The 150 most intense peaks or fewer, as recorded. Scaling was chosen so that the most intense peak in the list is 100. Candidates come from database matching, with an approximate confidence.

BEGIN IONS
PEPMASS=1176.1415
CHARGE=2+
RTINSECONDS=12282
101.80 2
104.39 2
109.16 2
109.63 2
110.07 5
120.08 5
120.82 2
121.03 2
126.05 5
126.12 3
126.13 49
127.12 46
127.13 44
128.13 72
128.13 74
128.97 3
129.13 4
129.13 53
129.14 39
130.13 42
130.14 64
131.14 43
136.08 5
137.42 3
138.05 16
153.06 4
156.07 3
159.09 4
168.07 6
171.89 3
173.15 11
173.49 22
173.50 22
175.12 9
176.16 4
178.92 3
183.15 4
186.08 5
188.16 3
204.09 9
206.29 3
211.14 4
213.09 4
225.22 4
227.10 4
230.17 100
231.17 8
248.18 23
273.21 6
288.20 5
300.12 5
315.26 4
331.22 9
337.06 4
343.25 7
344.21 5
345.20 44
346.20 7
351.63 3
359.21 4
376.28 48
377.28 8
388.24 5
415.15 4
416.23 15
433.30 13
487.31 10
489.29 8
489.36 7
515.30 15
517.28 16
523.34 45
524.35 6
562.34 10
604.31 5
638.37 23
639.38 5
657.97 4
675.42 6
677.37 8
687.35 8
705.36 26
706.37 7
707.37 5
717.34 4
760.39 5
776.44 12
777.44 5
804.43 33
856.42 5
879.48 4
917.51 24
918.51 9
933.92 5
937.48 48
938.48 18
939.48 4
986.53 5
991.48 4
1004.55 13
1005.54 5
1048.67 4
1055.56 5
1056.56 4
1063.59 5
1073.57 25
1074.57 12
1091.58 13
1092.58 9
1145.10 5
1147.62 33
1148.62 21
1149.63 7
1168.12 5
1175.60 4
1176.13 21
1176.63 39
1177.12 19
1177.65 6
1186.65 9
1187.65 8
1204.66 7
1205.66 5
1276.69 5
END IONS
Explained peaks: 376.28 -> y1 +K[+229.1629], 523.34 -> y2 +F, 638.37 -> y3 +D, 937.48 -> y6 +PSD, 1147.62 -> y8 +PL, 331.22 -> b1 +[+229.1629]-T, 388.24 -> b2 +G, 517.28 -> b3 +E, 604.31 -> b4 +S, 705.36 -> b5 +T, 804.43 -> b6 +V, 917.51 -> b7 +L, 1004.55 -> b8 +S, 1091.58 -> b9 +S, 1204.66 -> b10 +I, 687.35 -> b5-H2O, 986.53 -> b8-H2O, 1073.57 -> b9-H2O, 1186.65 -> b10-H2O, 489.29 -> a3, 677.37 -> a5, 776.44 -> a6, 183.15 -> internal IP-CO, 211.14 -> internal IP, 300.12 -> internal PSD, 415.15 -> internal PSDD, 120.08 -> imm. F, 230.17 -> intact tag, 126.12 -> reporter, 126.13 -> reporter, 127.12 -> reporter, 127.13 -> reporter, 128.13 -> reporter, 128.13 -> reporter, 129.13 -> reporter, 129.13 -> reporter, 129.14 -> reporter, 130.13 -> reporter, 130.14 -> reporter, 131.14 -> reporter, 231.17 -> intact tag iso1, 377.28 -> y1 iso1, 524.35 -> y2 iso1, 639.38 -> y3 iso1, 706.37 -> b5 iso1, 707.37 -> b5 iso2, 777.44 -> a6 iso1, 918.51 -> b7 iso1, 938.48 -> y6 iso1, 939.48 -> y6 iso2, 1005.54 -> b8 iso1, 1074.57 -> b9-H2O iso1, 1092.58 -> b9 iso1, 1148.62 -> y8 iso1, 1149.63 -> y8 iso2, 1187.65 -> b10-H2O iso1, 1205.66 -> b10 iso1
Peptide: [+229.1629]-TGESTVLSSIPLPSDDFK[+229.1629]
Assignment confidence: 99%
Chemical formula: C99[13C]8H173N21[15N]2O35
Monoisotopic mass: 2350.2674 Da
Precursor mass error: +0.5 ppm
Explained intensity: 70%
Bonds covered: 14 of 17
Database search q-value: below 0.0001
Precursor neutral mass: 2350.268 Da
Residues the ladder does not order: P11-L12, P13-D15

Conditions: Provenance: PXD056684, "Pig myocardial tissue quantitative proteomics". Origin (species): Sus scrofa domesticus. Recorded for this sample: strain: Large White; material: myocardial tissue. enzyme=trypsin. The peptide ions were fragmented by HCD; the mass spectrometer was Orbitrap Fusion.